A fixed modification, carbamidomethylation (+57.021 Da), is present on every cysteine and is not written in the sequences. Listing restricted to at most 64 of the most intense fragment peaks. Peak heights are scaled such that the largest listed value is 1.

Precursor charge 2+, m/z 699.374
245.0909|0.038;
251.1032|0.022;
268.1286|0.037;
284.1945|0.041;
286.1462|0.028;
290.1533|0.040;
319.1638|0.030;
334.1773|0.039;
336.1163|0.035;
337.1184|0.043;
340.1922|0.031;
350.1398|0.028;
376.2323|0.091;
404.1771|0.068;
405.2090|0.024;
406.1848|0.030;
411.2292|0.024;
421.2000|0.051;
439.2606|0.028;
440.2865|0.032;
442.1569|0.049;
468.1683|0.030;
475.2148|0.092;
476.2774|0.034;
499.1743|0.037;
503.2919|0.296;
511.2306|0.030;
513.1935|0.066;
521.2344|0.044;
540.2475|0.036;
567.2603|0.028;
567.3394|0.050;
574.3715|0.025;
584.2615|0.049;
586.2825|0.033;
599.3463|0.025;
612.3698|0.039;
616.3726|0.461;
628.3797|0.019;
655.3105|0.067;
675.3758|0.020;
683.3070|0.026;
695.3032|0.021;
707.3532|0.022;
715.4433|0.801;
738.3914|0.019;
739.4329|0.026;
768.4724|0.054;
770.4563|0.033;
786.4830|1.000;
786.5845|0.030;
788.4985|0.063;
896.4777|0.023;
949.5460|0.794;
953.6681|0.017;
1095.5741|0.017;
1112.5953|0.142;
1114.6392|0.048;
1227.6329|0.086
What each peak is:
y4: 503.2919
y5: 616.3726
y6: 715.4433
y7: 786.4830
y8: 949.5460
y9: 1112.5953
y10: 1227.6329
b6: 683.3070
y5-NH3: 599.3463
y7-H2O: 768.4724
y9-NH3: 1095.5741
b3-H2O: 268.1286
a6: 655.3105
int AVL: 284.1945
int YAV: 334.1773
int VLQV: 440.2865
int DYY: 442.1569
int DYYA: 513.1935
Peptide candidates:
- GLDYYAVLQVTR, confident
Monoisotopic mass: 1396.7351 Da
Intensity explained: 73%
From protein: DnaJ homolog subfamily B member 13 (Dnajb13, Q80Y75)
Location: 2-13
Taxon: Mus musculus
Order not shown by the fragments: G1-L2, Q9-R12

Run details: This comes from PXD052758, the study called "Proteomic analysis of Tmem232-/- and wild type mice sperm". Material from Mus musculus was analysed. The sample: material: sperm from caudal epididymis; time: 8 weeks old; multiplexed genotypes: Tmem232 knockout and wild type. The proteins were cleaved with trypsin. MS instrument: timsTOF Pro. Fragment peaks have been charge-reduced to 1+ wherever their charge could be determined.